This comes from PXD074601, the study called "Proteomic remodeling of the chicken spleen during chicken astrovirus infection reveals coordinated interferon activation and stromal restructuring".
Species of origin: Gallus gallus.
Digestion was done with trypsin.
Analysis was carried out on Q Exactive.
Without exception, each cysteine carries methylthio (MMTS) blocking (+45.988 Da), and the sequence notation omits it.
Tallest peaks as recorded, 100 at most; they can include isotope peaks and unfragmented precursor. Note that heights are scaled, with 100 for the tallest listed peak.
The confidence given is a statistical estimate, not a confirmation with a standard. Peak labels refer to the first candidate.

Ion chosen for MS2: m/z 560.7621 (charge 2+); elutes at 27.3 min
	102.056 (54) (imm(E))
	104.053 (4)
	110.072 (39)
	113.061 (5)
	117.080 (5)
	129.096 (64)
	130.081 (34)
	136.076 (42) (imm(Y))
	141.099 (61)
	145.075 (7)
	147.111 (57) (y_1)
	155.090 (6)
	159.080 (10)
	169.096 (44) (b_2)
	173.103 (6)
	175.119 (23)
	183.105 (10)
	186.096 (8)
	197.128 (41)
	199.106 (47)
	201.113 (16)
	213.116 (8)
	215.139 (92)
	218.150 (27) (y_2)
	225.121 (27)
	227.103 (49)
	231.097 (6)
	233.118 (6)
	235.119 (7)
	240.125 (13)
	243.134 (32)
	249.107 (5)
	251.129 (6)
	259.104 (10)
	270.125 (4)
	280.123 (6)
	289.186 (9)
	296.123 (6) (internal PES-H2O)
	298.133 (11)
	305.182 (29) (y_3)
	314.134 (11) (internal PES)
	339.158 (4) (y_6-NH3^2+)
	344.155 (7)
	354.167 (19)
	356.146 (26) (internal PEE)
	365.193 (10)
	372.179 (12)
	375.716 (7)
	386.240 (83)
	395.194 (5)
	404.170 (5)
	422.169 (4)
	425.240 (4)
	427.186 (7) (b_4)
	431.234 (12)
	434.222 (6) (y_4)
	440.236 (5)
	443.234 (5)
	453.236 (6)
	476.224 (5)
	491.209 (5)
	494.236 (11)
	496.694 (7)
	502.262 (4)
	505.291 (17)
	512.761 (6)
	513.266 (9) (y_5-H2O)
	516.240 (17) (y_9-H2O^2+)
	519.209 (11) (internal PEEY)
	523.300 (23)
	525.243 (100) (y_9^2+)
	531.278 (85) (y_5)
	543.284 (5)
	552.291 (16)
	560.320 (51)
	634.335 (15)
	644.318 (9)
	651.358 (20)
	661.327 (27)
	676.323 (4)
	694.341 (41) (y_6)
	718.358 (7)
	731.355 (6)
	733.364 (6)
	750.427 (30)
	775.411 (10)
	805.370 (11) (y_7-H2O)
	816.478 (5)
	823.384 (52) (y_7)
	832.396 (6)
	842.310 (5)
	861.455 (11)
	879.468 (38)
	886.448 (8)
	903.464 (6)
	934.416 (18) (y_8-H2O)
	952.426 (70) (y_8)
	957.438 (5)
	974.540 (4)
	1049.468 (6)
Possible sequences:
1. APEEYPESAK	almost certain, 99%
Formula: C49H73N11O19 | Calculated mass: 1119.5084 Da | Precursor error: +1.1 ppm | Explained intensity: 37% | Cleavages seen: 9 of 9 | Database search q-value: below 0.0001